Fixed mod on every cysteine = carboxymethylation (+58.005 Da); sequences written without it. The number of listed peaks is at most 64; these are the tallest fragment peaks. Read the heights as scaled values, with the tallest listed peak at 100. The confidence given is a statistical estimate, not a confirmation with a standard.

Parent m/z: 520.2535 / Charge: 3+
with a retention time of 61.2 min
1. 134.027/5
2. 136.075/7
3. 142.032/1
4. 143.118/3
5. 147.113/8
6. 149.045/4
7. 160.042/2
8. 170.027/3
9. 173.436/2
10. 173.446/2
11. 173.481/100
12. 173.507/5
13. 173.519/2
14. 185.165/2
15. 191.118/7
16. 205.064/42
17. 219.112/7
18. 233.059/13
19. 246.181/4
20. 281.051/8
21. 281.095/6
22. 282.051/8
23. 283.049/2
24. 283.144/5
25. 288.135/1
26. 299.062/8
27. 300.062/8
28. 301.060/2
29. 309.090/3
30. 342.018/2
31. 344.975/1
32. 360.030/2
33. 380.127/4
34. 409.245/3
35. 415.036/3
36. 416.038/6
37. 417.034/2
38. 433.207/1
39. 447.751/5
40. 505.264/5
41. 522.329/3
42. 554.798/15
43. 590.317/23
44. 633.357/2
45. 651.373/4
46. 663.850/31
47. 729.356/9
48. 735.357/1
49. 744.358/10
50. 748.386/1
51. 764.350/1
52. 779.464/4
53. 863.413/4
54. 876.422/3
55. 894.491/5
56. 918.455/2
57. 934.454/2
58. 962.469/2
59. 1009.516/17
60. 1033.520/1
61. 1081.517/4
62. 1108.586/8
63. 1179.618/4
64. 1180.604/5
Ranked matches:
1. ACFAVDDKELYVK (prob. 0.99)
Molecular formula: C70H107N15O23S | Monoisotopic mass: 1557.7385 Da | Error: +0.1 ppm | Backbone bonds with an ion: 12 of 12 | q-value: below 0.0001 | Order taken from the database: none
Explained peaks:
1. 134.027/5 [none]
2. 136.075/7 [imm Y]
3. 142.032/1 [none]
4. 143.118/3 [none]
5. 147.113/8 [y1]
6. 149.045/4 [none]
7. 160.042/2 [none]
8. 170.027/3 [none]
9. 173.436/2 [none]
10. 173.446/2 [none]
11. 173.481/100 [none]
12. 173.507/5 [none]
13. 173.519/2 [none]
14. 185.165/2 [none]
15. 191.118/7 [FA-28 internal]
16. 205.064/42 [a2]
17. 219.112/7 [FA internal]
18. 233.059/13 [b2]
19. 246.181/4 [y2]
20. 281.051/8 [none]
21. 281.095/6 [CF-28 internal]
22. 282.051/8 [none]
23. 283.049/2 [none]
24. 283.144/5 [none]
25. 288.135/1 [none]
26. 299.062/8 [none]
27. 300.062/8 [none]
28. 301.060/2 [none]
29. 309.090/3 [CF internal]
30. 342.018/2 [none]
31. 344.975/1 [none]
32. 360.030/2 [none]
33. 380.127/4 [b3]
34. 409.245/3 [y3]
35. 415.036/3 [none]
36. 416.038/6 [none]
37. 417.034/2 [none]
38. 433.207/1 [FAVD internal]
39. 447.751/5 [y7^2+]
40. 505.264/5 [y8^2+]
41. 522.329/3 [y4]
42. 554.798/15 [y9^2+]
43. 590.317/23 [y10^2+]
44. 633.357/2 [y5-18]
45. 651.373/4 [y5]
46. 663.850/31 [y11^2+]
47. 729.356/9 [none]
48. 735.357/1 [y12-18^2+]
49. 744.358/10 [y12^2+]
50. 748.386/1 [none]
51. 764.350/1 [none]
52. 779.464/4 [y6]
53. 863.413/4 [none]
54. 876.422/3 [none]
55. 894.491/5 [y7]
56. 918.455/2 [none]
57. 934.454/2 [none]
58. 962.469/2 [none]
59. 1009.516/17 [y8]
60. 1033.520/1 [none]
61. 1081.517/4 [none]
62. 1108.586/8 [y9]
63. 1179.618/4 [y10]
64. 1180.604/5 [none]

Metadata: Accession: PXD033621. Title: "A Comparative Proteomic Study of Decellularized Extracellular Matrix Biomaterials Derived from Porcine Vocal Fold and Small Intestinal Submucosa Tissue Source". The sample was taken from Sus scrofa. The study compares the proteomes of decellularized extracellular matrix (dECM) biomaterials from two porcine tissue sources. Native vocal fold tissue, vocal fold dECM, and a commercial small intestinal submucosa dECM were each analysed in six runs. enzyme=trypsin. Measured on Orbitrap Fusion.